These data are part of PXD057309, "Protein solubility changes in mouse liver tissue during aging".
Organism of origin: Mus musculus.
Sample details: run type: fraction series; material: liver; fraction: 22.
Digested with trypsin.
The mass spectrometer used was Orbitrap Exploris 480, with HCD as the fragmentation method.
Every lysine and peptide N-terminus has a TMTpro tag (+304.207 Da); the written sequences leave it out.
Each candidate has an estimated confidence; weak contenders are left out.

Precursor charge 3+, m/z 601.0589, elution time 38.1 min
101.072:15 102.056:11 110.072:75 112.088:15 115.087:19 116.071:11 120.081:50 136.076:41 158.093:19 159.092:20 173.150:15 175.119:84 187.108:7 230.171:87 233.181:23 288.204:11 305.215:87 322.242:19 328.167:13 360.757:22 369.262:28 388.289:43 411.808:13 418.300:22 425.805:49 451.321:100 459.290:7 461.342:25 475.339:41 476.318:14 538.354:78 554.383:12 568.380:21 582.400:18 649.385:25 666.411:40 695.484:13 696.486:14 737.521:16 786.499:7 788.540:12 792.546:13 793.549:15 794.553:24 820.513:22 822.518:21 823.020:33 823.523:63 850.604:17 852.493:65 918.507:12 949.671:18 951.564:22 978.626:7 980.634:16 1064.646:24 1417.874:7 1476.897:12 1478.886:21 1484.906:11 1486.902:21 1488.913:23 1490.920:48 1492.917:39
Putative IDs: {"KLEQRSK": "almost certain"}
PTMs: only the fixed ones
Intensity explained: 27%
Cleavages seen: 5 of 6
From protein: Ankyrin repeat domain-containing protein 1 (Ankrd1, Q9CR42)
Organism: Mus musculus
Labelled peaks: 451.321 (y1), 538.354 (y2), 822.518 (y4), 951.564 (y5), 1064.646 (y6), 737.521 (b1), 369.262 (b1^2+), 850.604 (b2), 425.805 (b2^2+), 101.072 (Imm-Q), 102.056 (Imm-E), 112.088 (Imm-R-NH3), 305.215 (whole tag)